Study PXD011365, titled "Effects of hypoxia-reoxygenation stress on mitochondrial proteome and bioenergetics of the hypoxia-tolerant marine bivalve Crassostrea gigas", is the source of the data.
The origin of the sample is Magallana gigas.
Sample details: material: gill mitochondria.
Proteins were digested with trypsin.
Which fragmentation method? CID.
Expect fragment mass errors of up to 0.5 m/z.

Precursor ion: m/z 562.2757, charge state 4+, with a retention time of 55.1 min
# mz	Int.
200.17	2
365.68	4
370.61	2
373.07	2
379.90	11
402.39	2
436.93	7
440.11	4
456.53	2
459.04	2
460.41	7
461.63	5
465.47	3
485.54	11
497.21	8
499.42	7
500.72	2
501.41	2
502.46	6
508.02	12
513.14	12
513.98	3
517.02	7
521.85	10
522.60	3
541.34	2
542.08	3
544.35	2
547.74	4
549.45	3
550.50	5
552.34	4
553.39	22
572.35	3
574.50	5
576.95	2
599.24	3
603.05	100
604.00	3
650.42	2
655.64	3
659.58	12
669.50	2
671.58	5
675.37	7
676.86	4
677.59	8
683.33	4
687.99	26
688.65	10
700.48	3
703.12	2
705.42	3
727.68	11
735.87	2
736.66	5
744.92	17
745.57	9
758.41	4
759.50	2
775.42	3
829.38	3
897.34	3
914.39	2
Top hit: AKWDAWNGLGDISQDDAKQK
Posterior probability: 0.99
Other possibilities: -
Modifications: none
Mass error: -1.2 ppm
Backbone bonds with an ion: 6 of 19
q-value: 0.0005
Measured neutral mass: 2245.074 Da
Residues whose order the peaks leave open: A1-K2, W3-W6, D11-K20
Marked peaks:
200.17	b2
379.90	b6²⁺
521.85	b9²⁺
574.50	y10²⁺
603.05	y11²⁺
659.58	y12²⁺
687.99	y13²⁺
744.92	y14²⁺
758.41	b6
759.50	b6+i